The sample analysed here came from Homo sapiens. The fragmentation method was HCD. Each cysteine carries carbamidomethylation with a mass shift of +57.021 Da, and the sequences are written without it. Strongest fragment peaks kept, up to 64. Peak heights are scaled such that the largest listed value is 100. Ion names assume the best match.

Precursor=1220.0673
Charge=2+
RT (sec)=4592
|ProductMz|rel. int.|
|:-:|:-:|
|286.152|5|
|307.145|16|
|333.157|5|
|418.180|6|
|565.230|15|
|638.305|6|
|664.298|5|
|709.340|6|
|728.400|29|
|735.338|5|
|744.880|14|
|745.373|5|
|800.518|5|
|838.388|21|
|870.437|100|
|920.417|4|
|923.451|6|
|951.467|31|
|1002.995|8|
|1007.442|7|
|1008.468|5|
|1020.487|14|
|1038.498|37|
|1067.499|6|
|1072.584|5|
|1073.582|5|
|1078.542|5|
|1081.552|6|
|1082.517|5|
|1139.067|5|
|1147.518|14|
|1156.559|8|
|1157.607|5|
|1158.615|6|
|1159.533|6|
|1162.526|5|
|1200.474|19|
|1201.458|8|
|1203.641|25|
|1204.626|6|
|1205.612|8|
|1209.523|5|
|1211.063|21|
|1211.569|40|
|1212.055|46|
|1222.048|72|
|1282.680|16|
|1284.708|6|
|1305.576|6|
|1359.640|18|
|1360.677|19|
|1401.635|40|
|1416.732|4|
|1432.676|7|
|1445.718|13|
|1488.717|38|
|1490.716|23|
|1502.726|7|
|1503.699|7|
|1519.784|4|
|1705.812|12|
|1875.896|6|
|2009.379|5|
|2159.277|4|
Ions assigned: 286.152: b2; 307.145: y2; 418.180: y3-H2O; 565.230: y4; 638.305: b5; 664.298: y5; 709.340: b6; 735.338: y6; 838.388: b7; 920.417: y8; 951.467: b8; 1007.442: y9; 1020.487: b9-H2O; 1038.498: b9; 1211.063: precursor-H2O 2+; 1211.569: precursor-H2O 2+ isotope; 1401.635: y13; 1432.676: b13
Assignment: REQSHAEISPPAESGQAVEECK
Conf.: 99%
Molecular formula: C99H159N31O39S
Precursor error: +2.8 ppm
Bond coverage: 12 of 21
Protein match: A-kinase anchor protein 12 (AKAP12, Q02952)
Location: 245-266
Observed mass: 2438.120 Da
Order taken from the database: R1-E2, Q3-H5, P10-E13, G15-Q16, C21-K22